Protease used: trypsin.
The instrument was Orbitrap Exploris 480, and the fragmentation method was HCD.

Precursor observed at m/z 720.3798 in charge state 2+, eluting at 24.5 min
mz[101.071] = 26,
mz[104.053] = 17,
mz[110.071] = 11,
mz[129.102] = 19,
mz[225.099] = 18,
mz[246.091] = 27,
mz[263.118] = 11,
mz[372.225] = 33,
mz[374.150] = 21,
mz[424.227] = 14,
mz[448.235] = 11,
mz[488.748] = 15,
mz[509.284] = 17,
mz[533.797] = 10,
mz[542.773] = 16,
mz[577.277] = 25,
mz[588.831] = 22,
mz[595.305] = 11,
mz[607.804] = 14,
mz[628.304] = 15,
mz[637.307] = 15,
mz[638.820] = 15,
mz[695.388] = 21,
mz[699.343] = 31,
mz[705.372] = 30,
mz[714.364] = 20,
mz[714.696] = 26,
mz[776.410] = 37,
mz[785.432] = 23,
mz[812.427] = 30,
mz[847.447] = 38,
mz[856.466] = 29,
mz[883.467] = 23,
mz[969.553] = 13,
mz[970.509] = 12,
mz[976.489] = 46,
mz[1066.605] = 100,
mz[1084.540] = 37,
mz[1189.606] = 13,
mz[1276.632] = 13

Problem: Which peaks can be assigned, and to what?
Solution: 372.225 -> y4, 509.284 -> y5, 785.432 -> y7, 856.466 -> y8, 969.553 -> y9, 1066.605 -> y10, 246.091 -> b2, 374.150 -> b3, 129.102 -> y1-H2O, 637.307 -> b6-H2O, 695.388 -> int. PLAYIH, 101.071 -> imm(Q), 104.053 -> imm(M), 110.071 -> imm(H)

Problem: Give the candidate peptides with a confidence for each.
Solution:
#1 MNQPLAYIHPGAK	99%

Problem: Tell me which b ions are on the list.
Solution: b2 and b3.